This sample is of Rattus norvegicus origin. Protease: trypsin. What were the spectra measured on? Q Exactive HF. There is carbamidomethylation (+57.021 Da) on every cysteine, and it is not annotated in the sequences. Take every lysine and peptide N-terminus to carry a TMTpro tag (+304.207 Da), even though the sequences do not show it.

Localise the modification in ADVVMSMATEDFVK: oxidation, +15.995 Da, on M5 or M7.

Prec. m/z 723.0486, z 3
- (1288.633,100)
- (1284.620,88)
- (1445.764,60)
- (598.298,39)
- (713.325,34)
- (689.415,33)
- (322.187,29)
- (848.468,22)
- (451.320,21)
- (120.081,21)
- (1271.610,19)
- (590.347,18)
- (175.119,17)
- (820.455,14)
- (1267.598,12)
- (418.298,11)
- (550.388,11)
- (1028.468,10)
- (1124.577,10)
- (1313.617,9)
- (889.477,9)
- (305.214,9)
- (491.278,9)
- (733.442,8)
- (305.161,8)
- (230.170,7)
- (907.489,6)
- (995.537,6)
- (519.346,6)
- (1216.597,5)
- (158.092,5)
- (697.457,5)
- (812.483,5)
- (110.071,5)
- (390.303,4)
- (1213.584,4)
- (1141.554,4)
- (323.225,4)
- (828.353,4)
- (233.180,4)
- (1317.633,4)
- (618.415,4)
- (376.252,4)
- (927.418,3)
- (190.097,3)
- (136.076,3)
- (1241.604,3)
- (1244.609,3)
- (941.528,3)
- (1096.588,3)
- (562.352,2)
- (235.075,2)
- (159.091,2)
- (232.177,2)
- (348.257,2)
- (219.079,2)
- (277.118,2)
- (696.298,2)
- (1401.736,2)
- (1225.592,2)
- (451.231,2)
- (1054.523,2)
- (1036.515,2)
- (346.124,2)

Result: site M7, ADVVMSM[Oxidation]ATEDFVK. The observation of b5 at 820.455 and b6 at 907.489 is consistent with M7 and inconsistent with M5.

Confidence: secure
Explained peaks: 120.081 is immonium F | 305.214 is cleaved tag | 346.124 is internal-TED | 348.257 is a1 | 376.252 is b1 | 451.320 is y1 | 491.278 is b2 | 550.388 is y2 | 562.352 is a3 | 590.347 is b3 | 689.415 is b4 | 697.457 is y3 | 812.483 is y4 | 820.455 is b5 | 889.477 is b6-H2O | 907.489 is b6 | 941.528 is y5 | 1036.515 is b7-H2O | 1054.523 is b7 | 1096.588 is y7-NH3